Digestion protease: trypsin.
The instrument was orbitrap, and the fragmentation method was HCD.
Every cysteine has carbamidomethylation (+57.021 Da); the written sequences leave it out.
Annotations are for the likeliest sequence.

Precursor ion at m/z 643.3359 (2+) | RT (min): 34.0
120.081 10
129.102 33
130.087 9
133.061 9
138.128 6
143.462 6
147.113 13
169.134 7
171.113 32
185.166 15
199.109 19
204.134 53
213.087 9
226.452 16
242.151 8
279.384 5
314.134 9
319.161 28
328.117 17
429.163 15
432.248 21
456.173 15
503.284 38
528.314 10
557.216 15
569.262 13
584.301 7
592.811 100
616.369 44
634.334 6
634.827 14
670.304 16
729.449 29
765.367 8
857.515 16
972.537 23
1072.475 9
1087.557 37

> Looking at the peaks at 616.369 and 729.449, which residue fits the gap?
For a gap of 113.080, the match is leucine or isoleucine (L/I), with residue mass 113.084.

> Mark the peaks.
{"147.113": "y1", "204.134": "y2", "319.161": "y3", "432.248": "y4", "503.284": "y5", "616.369": "y6", "729.449": "y7", "857.515": "y8", "972.537": "y9", "1087.557": "y10", "592.811": "y11²⁺", "199.109": "b2", "314.134": "b3", "429.163": "b4", "557.216": "b5", "670.304": "b6", "129.102": "y1-H2O", "130.087": "y1-NH3", "584.301": "y11-NH3²⁺", "765.367": "b7-H2O", "171.113": "a2", "634.334": "p-H2O²⁺", "634.827": "p-NH3²⁺", "213.087": "internal PD", "242.151": "internal QI", "456.173": "internal PDDQ"}

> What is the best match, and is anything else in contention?
TPDDQILALDGK (near certain, 99%)

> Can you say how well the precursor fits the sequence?
The mass error is +0.9 ppm, as the calculated m/z is 643.3353.